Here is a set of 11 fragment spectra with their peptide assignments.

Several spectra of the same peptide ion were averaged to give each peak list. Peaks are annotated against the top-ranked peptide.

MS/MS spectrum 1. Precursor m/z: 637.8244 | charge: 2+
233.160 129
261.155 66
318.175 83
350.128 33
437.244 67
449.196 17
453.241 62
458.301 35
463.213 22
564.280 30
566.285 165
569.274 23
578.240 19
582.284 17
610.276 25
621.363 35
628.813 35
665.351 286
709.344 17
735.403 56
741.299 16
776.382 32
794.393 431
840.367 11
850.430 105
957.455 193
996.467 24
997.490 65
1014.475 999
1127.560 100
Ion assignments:
y3+ +YVR	437.244
y4+ +E	566.285
y5+ +V	665.351
y6+ +E	794.393
y7+ +Y	957.455
y8+ +G	1014.475
y9+ +L	1127.560
y9++	564.280
b2+ +FL	261.155
b3+ +G	318.175
b5+ +YE	610.276
b6+ +V	709.344
y6-H2O+	776.382
y8-H2O+	996.467
a2+	233.160
a5+	582.284
parent-H2O++	628.813
internal GYE	350.128
internal GYEV	449.196
internal LGYE	463.213
Proposed peptide: FLGYEVEYVR (99%)
Share of listed intensity explained: 87%; Cleavages seen: 7 of 9

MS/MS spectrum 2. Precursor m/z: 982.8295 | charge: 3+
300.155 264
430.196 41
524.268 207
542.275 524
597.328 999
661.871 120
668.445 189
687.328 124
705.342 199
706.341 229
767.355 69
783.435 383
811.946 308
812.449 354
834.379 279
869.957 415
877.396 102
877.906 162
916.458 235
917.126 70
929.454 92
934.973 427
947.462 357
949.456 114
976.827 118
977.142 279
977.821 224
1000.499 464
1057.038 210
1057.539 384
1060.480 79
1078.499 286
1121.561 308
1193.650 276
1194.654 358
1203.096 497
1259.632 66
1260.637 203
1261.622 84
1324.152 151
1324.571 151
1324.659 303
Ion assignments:
y6+	668.445
y11+	1193.650
y11++	597.328
y14++ +PFK	783.435
y15++ +G	811.946
y17++ +MD	934.973
y18++ +M	1000.499
y19++ +L	1057.038
y20++ +E	1121.561
y21++ +Y	1203.096
y22++ +L	1259.632
y23++ +E	1324.152
b3+ +EAV	300.155
b5+ +EL	542.275
b6+ +Y	705.342
b7+ +E	834.379
b8+ +L	947.462
b9+ +M	1078.499
b11+ +MD	1324.571
b15++	877.396
b5-H2O+	524.268
b6-H2O+	687.328
b8-H2O+	929.454
b9-H2O+	1060.480
parent-NH3+++	977.142
y15++ 13C	812.449
b15++ 13C	877.906
y19++ 13C	1057.539
y11+ 13C	1194.654
y23++ 13C	1324.659
Proposed peptide: EAVELYELMMDGPFKPGQQDGPIIIR (90%)
Share of listed intensity explained: 82%; Cleavages seen: 11 of 25

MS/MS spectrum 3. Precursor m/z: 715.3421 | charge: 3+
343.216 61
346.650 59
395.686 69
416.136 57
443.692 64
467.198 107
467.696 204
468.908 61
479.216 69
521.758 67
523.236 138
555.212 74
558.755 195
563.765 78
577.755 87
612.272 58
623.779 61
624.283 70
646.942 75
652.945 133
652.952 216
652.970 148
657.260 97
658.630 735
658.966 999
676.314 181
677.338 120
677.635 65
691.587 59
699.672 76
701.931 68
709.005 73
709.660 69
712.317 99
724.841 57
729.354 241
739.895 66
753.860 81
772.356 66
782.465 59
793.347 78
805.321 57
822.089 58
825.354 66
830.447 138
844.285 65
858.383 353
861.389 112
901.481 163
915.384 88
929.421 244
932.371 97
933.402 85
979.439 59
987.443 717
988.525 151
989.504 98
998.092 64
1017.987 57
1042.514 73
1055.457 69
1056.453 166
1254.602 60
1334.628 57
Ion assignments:
y5+	729.354
y6+ +E	858.383
y7+ +A	929.421
y8+ +L	1042.514
y8++	521.758
y10+ +PD	1254.602
y11++ +P	676.314
y16+++	658.630
b7+	793.347
b9+ +PP	987.443
b14++	772.356
y5-NH3+	712.317
y11-NH3+	1334.628
parent-NH3+++	709.660
y16+++ 13C	658.966
Proposed peptide: GLPEVHC(+57.02)PPDLAEQYYQK (90%)
Share of listed intensity explained: 47%; Cleavages seen: 9 of 17

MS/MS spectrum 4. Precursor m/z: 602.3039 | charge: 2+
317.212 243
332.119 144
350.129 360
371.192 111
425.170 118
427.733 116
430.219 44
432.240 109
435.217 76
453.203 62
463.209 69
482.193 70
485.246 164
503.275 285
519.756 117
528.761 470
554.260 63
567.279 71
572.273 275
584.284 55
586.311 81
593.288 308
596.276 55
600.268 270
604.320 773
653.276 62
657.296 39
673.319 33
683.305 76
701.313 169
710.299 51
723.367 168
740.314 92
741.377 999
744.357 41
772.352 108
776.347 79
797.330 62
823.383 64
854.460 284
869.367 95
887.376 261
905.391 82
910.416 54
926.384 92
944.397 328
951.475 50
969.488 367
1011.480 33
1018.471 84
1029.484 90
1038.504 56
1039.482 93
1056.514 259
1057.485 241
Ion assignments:
y3+ +GLK	317.212
y4+ +D	432.240
y5+ +A	503.275
y6+ +T	604.320
y7+ +H	741.377
y7++	371.192
y8+ +L	854.460
y8++	427.733
y9+ +D	969.488
y9++	485.246
y10+ +S	1056.514
y10++	528.761
b3+ +FSD	350.129
b4+ +L	463.209
b5+ +H	600.268
b6+ +T	701.313
b7+ +A	772.352
b8+ +D	887.376
b9+ +G	944.397
b10+ +L	1057.485
y6-H2O+	586.311
y7-H2O+	723.367
y9-H2O+	951.475
y10-H2O+	1038.504
y10-H2O++	519.756
b3-H2O+	332.119
b6-H2O+	683.305
b8-H2O+	869.367
b9-H2O+	926.384
a4+	435.217
a5+	572.273
a6+	673.319
a7+	744.357
a10+	1029.484
parent-H2O++	593.288
internal HTAD	425.170
internal SDLH	453.203
Proposed peptide: FSDLHTADGLK (99%)
Share of listed intensity explained: 87%; Cleavages seen: 10 of 10

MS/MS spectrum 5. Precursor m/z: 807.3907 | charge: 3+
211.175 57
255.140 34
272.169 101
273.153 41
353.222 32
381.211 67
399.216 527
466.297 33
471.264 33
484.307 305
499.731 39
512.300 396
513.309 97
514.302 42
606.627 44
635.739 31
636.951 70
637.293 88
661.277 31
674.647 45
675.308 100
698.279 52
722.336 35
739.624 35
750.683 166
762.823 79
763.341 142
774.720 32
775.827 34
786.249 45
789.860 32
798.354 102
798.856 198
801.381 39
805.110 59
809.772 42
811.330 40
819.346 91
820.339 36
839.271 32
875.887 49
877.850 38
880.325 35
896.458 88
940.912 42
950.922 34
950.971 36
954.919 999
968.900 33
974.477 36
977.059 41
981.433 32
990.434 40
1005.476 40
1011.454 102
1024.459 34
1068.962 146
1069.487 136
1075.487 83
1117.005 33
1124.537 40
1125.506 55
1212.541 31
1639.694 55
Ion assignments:
y2+ +PR	272.169
y14++	762.823
y15++ +A	798.354
y18++ +PSE	954.919
y19++ +L	1011.454
y20++ +D	1068.962
y21++ +I	1125.506
y21+++	750.683
b4+	399.216
b5+ +L	512.300
b9+	896.458
y2-NH3+	255.140
y21-NH3++	1117.005
b4-H2O+	381.211
a5+	484.307
parent-H2O+++	801.381
b5+ 13C	513.309
Proposed peptide: GIIDLPSEAPSEVDISHGSEDPR (90%)
Share of listed intensity explained: 58%; Cleavages seen: 7 of 22

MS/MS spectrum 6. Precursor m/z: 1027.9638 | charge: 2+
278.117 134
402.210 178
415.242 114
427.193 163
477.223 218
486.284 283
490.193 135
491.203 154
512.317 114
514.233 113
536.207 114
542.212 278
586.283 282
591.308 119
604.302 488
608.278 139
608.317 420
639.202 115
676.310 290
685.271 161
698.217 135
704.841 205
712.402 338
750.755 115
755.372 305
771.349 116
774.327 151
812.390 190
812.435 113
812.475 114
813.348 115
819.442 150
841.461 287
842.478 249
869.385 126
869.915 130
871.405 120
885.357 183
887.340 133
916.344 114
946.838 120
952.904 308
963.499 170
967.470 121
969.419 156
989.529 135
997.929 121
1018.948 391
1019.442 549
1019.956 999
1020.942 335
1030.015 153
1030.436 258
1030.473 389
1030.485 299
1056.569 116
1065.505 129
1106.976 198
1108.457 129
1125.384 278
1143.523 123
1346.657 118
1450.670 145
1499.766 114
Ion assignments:
y3+ +DHR	427.193
y4+ +D	542.212
y7+ +LTD	871.405
b7+	869.385
b4-NH3+	477.223
parent-H2O++	1018.948
parent-NH3++	1019.442
parent-NH3++ 13C	1019.956
Proposed peptide: ENLHIFDWELTDDDHR (90%)
Share of listed intensity explained: 21%; Cleavages seen: 4 of 15

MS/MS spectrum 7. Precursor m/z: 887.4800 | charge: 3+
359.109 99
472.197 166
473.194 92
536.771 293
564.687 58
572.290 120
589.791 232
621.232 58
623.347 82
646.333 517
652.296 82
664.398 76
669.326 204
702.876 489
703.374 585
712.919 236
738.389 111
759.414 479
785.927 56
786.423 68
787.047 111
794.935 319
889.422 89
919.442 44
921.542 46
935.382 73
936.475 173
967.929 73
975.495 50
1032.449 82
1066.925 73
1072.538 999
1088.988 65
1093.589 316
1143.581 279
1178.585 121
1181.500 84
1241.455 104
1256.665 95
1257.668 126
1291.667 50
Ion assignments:
y9+	975.495
y10+ +P	1072.538
y10++	536.771
y11+ +A	1143.581
y11++	572.290
y12+ +L	1256.665
b7+	669.326
b10+ +PAV	936.475
b12+ +NQ	1178.585
b13+ +L	1291.667
b7-NH3+	652.296
b10-NH3+	919.442
internal PAVNQL	623.347
y12+ 13C	1257.668
Proposed peptide: GLAGQNQPAVNQLLLAPAEEDLALSK (90%)
Share of listed intensity explained: 36%; Cleavages seen: 8 of 25

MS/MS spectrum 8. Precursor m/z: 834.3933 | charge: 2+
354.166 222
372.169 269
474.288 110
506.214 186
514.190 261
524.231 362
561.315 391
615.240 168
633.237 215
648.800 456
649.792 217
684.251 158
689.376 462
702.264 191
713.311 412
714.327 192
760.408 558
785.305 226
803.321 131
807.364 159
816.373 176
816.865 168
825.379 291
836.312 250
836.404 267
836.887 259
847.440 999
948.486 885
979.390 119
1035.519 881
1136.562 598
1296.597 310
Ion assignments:
y4+	474.288
y5+ +S	561.315
y6+ +Q	689.376
y7+ +A	760.408
y8+ +S	847.440
y9+ +T	948.486
y10+ +S	1035.519
y11+ +T	1136.562
y12+ +C(+57.02)	1296.597
y12++	648.800
b3+ +ELE	372.169
b9+	979.390
b3-H2O+	354.166
b4-H2O+	514.190
b5-H2O+	615.240
b6-H2O+	702.264
b7-H2O+	803.321
parent-H2O++	825.379
Proposed peptide: ELEC(+57.02)TSTSAQSDVLK (99%)
Share of listed intensity explained: 69%; Cleavages seen: 9 of 14

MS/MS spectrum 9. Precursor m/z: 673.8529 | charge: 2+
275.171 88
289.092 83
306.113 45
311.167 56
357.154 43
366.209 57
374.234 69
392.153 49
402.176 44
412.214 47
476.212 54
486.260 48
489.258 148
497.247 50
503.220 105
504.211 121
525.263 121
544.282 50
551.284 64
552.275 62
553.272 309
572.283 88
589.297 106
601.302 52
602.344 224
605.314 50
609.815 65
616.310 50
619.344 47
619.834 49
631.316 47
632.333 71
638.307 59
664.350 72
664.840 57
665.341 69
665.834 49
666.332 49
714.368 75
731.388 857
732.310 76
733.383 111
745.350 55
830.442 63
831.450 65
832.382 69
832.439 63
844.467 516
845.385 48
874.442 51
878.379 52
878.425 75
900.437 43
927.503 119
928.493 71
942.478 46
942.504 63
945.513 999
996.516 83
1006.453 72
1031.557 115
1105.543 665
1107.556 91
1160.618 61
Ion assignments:
y2+ +QK	275.171
y3+ +V	374.234
y4+ +D	489.258
y5+ +L	602.344
y6+ +E	731.388
y7+ +I	844.467
y8+ +T	945.513
y9+ +C(+57.02)	1105.543
y9++	553.272
y10++ +I	609.815
b4+	402.176
b5+ +T	503.220
b6+ +I	616.310
b7+ +E	745.350
y6-NH3+	714.368
y8-H2O+	927.503
y8-NH3+	928.493
y9-H2O++	544.282
y10-NH3++	601.302
parent-H2O++	664.840
parent-NH3++	665.341
internal C(+57.02)TIE	504.211
parent-NH3++ 13C	665.834
parent-NH3++ 13C2	666.332
Proposed peptide: GAIC(+57.02)TIELDVQK (99%)
Share of listed intensity explained: 65%; Cleavages seen: 9 of 11

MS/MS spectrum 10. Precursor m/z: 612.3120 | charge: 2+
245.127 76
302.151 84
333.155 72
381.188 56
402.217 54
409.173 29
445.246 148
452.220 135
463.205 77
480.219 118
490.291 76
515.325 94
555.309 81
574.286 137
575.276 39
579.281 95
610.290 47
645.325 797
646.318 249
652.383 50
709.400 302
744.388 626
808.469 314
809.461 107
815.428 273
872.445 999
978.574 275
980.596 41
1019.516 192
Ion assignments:
y4+	445.246
y5+ +E	574.286
y6+ +A	645.325
y7+ +V	744.388
y8+ +A	815.428
y9+ +G	872.445
y10+ +F	1019.516
b4+	409.173
b5+ +A	480.219
b6+ +V	579.281
y11-NH3++	575.276
a4+	381.188
a5+	452.220
y6+ 13C	646.318
Proposed peptide: GFFGAVAEAQAR (99%)
Share of listed intensity explained: 69%; Cleavages seen: 7 of 11

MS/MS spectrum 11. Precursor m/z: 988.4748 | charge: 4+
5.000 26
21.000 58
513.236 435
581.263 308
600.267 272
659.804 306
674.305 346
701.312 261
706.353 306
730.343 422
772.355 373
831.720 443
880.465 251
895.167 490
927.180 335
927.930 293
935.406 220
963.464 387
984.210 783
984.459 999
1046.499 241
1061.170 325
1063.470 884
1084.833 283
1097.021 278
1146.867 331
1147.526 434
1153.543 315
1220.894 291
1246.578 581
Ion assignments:
y8+	880.465
y12++	706.353
y20++	1153.543
y21++ +W	1246.578
y24+++ +PWI	963.464
y29+++	1146.867
b4+	513.236
b5+ +S	600.267
b6+ +T	701.312
b7+ +A	772.355
b8+ +Y	935.406
b9+ +Q	1063.470
b12++ +PWI	730.343
parent-NH3++++	984.210
parent-NH3++++ 13C	984.459
Proposed peptide: FVEHSTAYQPWIWNTGNHEIEYRPDLGETSVFK (90%)
Share of listed intensity explained: 60%; Cleavages seen: 10 of 32

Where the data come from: The sample material stems from Zea mays. MS2 fragmentation method: CID.